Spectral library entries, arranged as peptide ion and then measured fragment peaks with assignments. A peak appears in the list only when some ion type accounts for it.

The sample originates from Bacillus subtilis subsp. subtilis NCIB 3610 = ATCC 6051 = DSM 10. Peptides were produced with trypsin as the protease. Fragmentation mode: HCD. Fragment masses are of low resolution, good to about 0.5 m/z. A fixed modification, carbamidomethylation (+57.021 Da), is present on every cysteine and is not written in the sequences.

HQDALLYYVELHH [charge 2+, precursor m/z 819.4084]
[
266.1  1000 <b2>
275.1  995 <y2-H2O>
293.1  539 <y2>
363.1  328 <b3-H2O>
381.1  500 <b3>
406.1  273 <y3>
535.2  315 <y4>
565.2  440 <b5>
678.2  614 <b6>
751.2  254 <y12^2>
841.4  419 <b7>
960.2  341 <y7>
1004.4  267 <b8>
1073.5  320 <y8>
]
Estimated confidence: 0.99